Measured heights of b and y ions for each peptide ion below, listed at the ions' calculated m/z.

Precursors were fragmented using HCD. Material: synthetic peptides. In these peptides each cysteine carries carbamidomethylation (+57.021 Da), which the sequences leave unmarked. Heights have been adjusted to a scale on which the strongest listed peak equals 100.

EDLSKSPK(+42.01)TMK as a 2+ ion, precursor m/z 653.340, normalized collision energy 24
* (147.113, 16) <y1>
* (245.077, 29) <b2>
* (278.153, 9) <y2>
* (358.161, 21) <b3>
* (379.201, 16) <y3>
* (431.247, 3) <y7++>
* (445.193, 14) <b4>
* (474.763, 19) <y8++>
* (514.767, 4) <b9++>
* (531.305, 99) <y9++>
* (573.288, 10) <b5>
* (588.818, 35) <y10++>
* (646.359, 42) <y5>
* (660.320, 17) <b6>
* (733.391, 100) <y6>
* (861.486, 36) <y7>
* (948.518, 47) <y8>
* (1028.526, 5) <b9>
* (1061.602, 5) <y9>
* (1159.566, 5) <b10>

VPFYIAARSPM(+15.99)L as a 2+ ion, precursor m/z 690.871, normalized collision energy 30
* (197.128, 44) <b2>
* (279.137, 2) <y2>
* (344.197, 30) <b3>
* (376.190, 17) <y3>
* (437.744, 3) <y8++>
* (463.222, 7) <y4>
* (503.279, 1) <b9++>
* (507.260, 27) <b4>
* (592.810, 1) <y10++>
* (619.323, 14) <y5>
* (620.344, 13) <b5>
* (625.324, 6) <b11++>
* (641.337, 53) <y11++>
* (690.360, 44) <y6>
* (691.381, 54) <b6>
* (761.397, 100) <y7>
* (874.482, 72) <y8>
* (918.520, 6) <b8>
* (1005.552, 6) <b9>
* (1037.545, 58) <y9>
* (1184.613, 40) <y10>
* (1281.666, 5) <y11>

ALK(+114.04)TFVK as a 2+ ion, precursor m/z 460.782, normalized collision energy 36
* (147.113, 94) <y1>
* (185.128, 24) <b2>
* (246.181, 53) <y2>
* (368.721, 2) <y5++>
* (393.250, 50) <y3>
* (425.263, 8) <y6++>
* (427.266, 27) <b3>
* (494.297, 97) <y4>
* (528.314, 4) <b4>
* (675.382, 8) <b5>
* (736.435, 100) <y5>
* (849.519, 14) <y6>

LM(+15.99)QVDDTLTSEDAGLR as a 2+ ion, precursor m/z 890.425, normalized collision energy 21
* (175.119, 10) <y1>
* (261.127, 39) <b2>
* (288.203, 4) <y2>
* (345.224, 16) <y3>
* (389.185, 43) <b3>
* (416.262, 16) <y4>
* (488.254, 45) <b4>
* (531.289, 16) <y5>
* (603.281, 21) <b5>
* (660.331, 16) <y6>
* (718.308, 15) <b6>
* (747.363, 51) <y7>
* (760.365, 53) <y14++>
* (819.355, 15) <b7>
* (833.883, 29) <y15++>
* (848.411, 81) <y8>
* (932.439, 26) <b8>
* (961.495, 34) <y9>
* (1033.487, 15) <b9>
* (1062.543, 31) <y10>
* (1120.519, 3) <b10>
* (1177.570, 30) <y11>
* (1249.562, 3) <b11>
* (1292.596, 100) <y12>
* (1364.589, 8) <b12>
* (1391.665, 41) <y13>
* (1435.626, 6) <b13>
* (1519.724, 66) <y14>
* (1605.731, 4) <b15>

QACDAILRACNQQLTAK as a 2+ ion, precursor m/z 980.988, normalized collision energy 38
* (147.113, 73) <y1>
* (200.103, 36) <b2>
* (218.150, 77) <y2>
* (319.198, 100) <y3>
* (360.134, 23) <b3>
* (432.282, 41) <y4>
* (475.161, 15) <b4>
* (546.198, 24) <b5>
* (560.340, 7) <y5>
* (637.292, 14) <b11++>
* (659.282, 14) <b6>
* (688.399, 5) <y6>
* (701.322, 33) <b12++>
* (743.912, 14) <y13++>
* (928.467, 32) <b8>
* (999.504, 13) <b9>
* (1033.510, 7) <y9>
* (1159.535, 7) <b10>
* (1189.611, 8) <y10>
* (1273.578, 20) <b11>
* (1302.695, 20) <y11>
* (1401.636, 29) <b12>
* (1486.816, 8) <y13>
* (1529.695, 8) <b13>

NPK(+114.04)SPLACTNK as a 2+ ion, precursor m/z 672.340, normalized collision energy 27
* (147.113, 3) <y1>
* (212.103, 3) <b2>
* (261.156, 3) <y2>
* (362.203, 4) <y3>
* (402.208, 1) <y7++>
* (454.241, 23) <b3>
* (522.234, 6) <y4>
* (541.273, 13) <b4>
* (566.793, 24) <y9++>
* (593.271, 7) <y5>
* (599.288, 1) <b10++>
* (615.319, 100) <y10++>
* (803.408, 57) <y7>
* (822.447, 2) <b7>
* (890.440, 58) <y8>
* (982.477, 3) <b8>
* (1083.525, 4) <b9>
* (1132.578, 9) <y9>
* (1197.568, 2) <b10>

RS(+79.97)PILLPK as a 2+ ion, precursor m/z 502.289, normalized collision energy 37
* (147.113, 27) <y1>
* (244.166, 100) <y2>
* (324.107, 35) <b2>
* (357.250, 5) <y3>
* (534.244, 29) <b4>
* (647.328, 49) <b5>
* (760.412, 19) <b6>